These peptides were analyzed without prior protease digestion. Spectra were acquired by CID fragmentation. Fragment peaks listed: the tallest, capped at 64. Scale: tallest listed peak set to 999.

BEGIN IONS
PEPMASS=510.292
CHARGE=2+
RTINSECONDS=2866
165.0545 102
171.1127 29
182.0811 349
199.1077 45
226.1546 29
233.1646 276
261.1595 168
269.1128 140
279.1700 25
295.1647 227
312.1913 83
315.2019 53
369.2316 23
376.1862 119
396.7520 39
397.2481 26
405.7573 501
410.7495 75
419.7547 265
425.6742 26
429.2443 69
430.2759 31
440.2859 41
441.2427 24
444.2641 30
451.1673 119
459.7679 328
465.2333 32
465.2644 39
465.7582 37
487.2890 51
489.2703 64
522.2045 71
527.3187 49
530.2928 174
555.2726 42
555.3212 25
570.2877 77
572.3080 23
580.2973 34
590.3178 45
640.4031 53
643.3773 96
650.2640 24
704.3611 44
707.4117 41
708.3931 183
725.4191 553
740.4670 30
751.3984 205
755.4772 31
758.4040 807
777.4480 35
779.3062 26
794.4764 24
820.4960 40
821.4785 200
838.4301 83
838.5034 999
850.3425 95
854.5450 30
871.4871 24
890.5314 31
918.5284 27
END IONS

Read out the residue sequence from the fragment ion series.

The precursor is at m/z 510.292, its charge is 2+, and its neutral mass is 1018.569 Da.

y series | from C-terminus | start H2O + H+ (19.018):
y1 182.0811: +163.0633 = Y
y2 295.1647: +113.0836 = L/I
y 580.2973: +285.1326 = a mass that would fit E + R, or V + W
y 708.3931: +128.0958 = K
y 821.4785: +113.0854 = L/I
y 918.5284: +97.0499 = P
Difference between MH+ and the last y ion: 101.05 = T

b series, read from the N-terminus, beginning at a proton (1.007):
b2 199.1077: +198.1004 = a mass that would fit P + T
b3 312.1913: +113.0836 = L/I
b4 440.2859: +128.0946 = K
b 725.4191: +285.1332 = a mass that would fit E + R, or V + W
b 838.5034: +113.0843 = L/I
Spacing between the final b ion and MH+ minus water: 163.06 = Y

The steps fix TPLK[285.1332 Da]LY, where a mass stands for residues that they leave open. L is written for L/I.

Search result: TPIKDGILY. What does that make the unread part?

The gap of 285.1332 is DGI, calculated 285.132.
Peptide mass: 1018.570 Da (calculated).

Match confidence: near certain, 99%
Ions assigned: 171.1127 a2, 182.0811 y1, 199.1077 b2, 295.1647 y2, 312.1913 b3, 410.7495 b8-H2O(2+), 419.7547 b8(2+), 440.2859 b4, 459.7679 y8(2+), 580.2973 y5, 707.4117 b7-H2O, 708.3931 y6, 725.4191 b7, 820.4960 b8-H2O, 821.4785 y7, 838.5034 b8, 918.5284 y8